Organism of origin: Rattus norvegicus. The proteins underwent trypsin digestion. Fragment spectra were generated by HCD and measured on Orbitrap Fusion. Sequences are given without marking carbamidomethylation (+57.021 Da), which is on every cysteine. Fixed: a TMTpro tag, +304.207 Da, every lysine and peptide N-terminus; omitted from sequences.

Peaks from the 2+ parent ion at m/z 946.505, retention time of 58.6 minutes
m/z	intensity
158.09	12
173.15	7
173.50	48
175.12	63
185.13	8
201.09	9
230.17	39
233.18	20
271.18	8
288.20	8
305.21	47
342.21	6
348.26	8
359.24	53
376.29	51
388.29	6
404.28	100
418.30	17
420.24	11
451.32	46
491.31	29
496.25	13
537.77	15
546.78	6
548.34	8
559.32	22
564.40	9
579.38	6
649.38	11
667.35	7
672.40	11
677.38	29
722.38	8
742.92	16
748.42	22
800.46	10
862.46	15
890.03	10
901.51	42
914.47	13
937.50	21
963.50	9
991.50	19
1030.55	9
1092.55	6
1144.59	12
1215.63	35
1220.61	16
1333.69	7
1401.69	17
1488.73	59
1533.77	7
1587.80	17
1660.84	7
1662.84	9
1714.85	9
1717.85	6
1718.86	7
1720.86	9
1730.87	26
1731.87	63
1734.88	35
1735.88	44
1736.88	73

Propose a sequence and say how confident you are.
1) VSGEANETQIAEALR (high)

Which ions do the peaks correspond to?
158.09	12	y1-NH3
173.15	7	?
173.50	48	?
175.12	63	y1
185.13	8	IA internal
201.09	9	EA internal
230.17	39	?
233.18	20	?
271.18	8	y2-NH3
288.20	8	y2
305.21	47	intact tag
342.21	6	y3-NH3
348.26	8	?
359.24	53	y3
376.29	51	a1
388.29	6	?
404.28	100	b1
418.30	17	?
420.24	11	?
451.32	46	?
491.31	29	b2
496.25	13	?
537.77	15	?
546.78	6	?
548.34	8	b3
559.32	22	y5
564.40	9	?
579.38	6	?
649.38	11	a4
667.35	7	?
672.40	11	y6
677.38	29	b4
722.38	8	?
742.92	16	?
748.42	22	b5
800.46	10	y7
862.46	15	b6
890.03	10	?
901.51	42	y8
914.47	13	?
937.50	21	precursor-H2O++
963.50	9	a7
991.50	19	b7
1030.55	9	y9
1092.55	6	b8
1144.59	12	y10
1215.63	35	y11
1220.61	16	b9
1333.69	7	b10
1401.69	17	y13
1488.73	59	y14
1533.77	7	b12
1587.80	17	?
1660.84	7	?
1662.84	9	?
1714.85	9	?
1717.85	6	?
1718.86	7	?
1720.86	9	?
1730.87	26	?
1731.87	63	?
1734.88	35	?
1735.88	44	?
1736.88	73	?

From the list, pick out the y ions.
y1, y2, y3, y5, y6, y7, y8, y9, y10, y11, y13 and y14.

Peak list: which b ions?
b1, b2, b3, b4, b5, b6, b7, b8, b9, b10 and b12.

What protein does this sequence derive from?
Zyg-11 family member B, cell cycle regulator (Zyg11b, F1M8P2), residues 318 to 332; the same sequence is also encoded elsewhere (other genes: 1).